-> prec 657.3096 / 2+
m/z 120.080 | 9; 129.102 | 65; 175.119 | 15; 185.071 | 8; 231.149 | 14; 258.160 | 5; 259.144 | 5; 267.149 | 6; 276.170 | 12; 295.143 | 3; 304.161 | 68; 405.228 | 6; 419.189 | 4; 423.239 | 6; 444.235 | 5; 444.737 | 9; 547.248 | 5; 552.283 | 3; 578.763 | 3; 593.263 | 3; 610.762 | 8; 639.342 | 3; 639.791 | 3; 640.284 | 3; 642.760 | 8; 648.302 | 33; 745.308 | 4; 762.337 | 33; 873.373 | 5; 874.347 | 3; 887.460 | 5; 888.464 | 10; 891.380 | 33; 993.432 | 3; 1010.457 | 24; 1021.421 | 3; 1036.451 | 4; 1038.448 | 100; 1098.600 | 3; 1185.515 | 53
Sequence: KFFENTQDER [very strong, 99%]
Modified residues: none; Formula: C57H84N16O20; Explained intensity: 69%; Source protein: Uncharacterized protein (KIW84_035357, A0A9D5B5W8); Organism: Pisum sativum
Assignments:
  1038.448 y_8
  304.161 y_2
  1185.515 y_9
  891.380 y_7
  762.337 y_6
  1010.457 b_8
  175.119 y_1
  276.170 b_2
  120.080 immonium F
  423.239 b_3
  267.149 internal-FF-CO
  405.228 b_3-H2O
  873.373 y_7-H2O
  258.160 b_2-H2O
  259.144 b_2-NH3
  547.248 y_4
  419.189 y_3
  745.308 y_6-NH3
  295.143 internal-FF
  1021.421 y_8-NH3
  552.283 b_4
  993.432 b_8-NH3
  874.347 y_7-NH3
  593.263 y_9++

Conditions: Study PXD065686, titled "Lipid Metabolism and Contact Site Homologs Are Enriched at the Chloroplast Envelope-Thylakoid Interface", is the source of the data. Sample organism: Lathyrus oleraceus. Protease used: trypsin. MS used: Orbitrap Eclipse.